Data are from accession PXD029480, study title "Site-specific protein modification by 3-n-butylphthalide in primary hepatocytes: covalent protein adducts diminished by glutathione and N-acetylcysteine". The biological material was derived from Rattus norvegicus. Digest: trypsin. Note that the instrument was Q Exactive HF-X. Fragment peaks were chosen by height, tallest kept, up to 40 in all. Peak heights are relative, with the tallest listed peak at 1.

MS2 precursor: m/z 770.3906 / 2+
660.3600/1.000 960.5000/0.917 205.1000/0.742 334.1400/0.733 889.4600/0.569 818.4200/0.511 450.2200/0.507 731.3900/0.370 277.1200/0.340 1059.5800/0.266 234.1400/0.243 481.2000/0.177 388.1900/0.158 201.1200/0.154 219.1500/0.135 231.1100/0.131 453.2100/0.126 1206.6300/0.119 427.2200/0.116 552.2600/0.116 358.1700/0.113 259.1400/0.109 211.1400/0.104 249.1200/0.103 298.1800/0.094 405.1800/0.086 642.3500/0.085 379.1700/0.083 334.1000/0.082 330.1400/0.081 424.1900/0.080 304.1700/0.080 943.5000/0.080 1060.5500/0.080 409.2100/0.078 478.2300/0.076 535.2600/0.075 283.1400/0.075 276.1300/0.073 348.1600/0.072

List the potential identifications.
GFEFVAASAPISESK
Conf.: confident

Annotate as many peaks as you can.
450.2200  y4
660.3600  y6
731.3900  y7
818.4200  y8
889.4600  y9
960.5000  y10
1059.5800  y11
1206.6300  y12
205.1000  b2
334.1400  b3
481.2000  b4
642.3500  y6-18
453.2100  a4
277.1200  int(FE)
424.1900  int(FEF)
427.2200  int(PISE)

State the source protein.
Protein SON (Son, F1MAQ7), residues 1633 to 1647.

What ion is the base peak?
The signal at m/z 660.3600 corresponds to y6, namely the last 6 residues (PISESK), charge 1+.

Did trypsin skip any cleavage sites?
Missed cleavages: none.